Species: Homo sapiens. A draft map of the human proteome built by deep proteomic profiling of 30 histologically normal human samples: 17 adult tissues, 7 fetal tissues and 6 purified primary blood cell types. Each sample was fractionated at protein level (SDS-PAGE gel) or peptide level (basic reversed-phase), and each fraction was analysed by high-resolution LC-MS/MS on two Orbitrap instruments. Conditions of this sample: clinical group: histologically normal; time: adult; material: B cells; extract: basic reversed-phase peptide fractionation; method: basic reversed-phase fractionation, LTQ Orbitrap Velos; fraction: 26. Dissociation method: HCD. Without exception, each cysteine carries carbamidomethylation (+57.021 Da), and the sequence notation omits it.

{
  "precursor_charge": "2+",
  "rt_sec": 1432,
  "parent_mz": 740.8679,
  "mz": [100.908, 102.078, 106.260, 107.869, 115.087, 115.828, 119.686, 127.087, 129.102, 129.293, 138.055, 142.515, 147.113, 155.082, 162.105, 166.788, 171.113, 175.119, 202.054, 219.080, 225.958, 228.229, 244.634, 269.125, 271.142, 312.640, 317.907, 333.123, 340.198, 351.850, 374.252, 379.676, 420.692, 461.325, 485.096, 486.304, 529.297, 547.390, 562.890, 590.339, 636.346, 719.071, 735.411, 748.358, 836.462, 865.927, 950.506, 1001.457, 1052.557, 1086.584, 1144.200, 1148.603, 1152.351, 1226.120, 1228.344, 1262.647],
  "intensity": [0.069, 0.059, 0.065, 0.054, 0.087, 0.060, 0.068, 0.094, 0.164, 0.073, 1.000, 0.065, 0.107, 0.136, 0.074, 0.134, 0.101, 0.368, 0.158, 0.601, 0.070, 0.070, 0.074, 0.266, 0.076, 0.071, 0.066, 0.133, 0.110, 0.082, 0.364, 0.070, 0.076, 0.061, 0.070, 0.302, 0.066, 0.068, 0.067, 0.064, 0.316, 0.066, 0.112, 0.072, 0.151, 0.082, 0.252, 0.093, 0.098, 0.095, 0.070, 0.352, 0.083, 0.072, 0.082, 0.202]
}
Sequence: AM(ox)NPTNTVFDAKR
Conf.: 0.99
Other contenders: none
Formula: C62H101N19O21S
Share of listed intensity explained: 41%
Bond coverage: 8 of 12
Protein's organism: Homo sapiens
Precursor neutral mass: 1479.721 Da
Order not fixed by the main ion series: A1-M2, P4-T5, F9-D10, A11-K12
Ion assignments:
175.119,y(1)
374.252,y(3)
636.346,y(5)
735.411,y(6)
836.462,y(7)
950.506,y(8)
1148.603,y(10)
1262.647,y(11)
219.080,b(2)
333.123,b(3)
155.082,b(2)-CH4SO
269.125,b(3)-CH4SO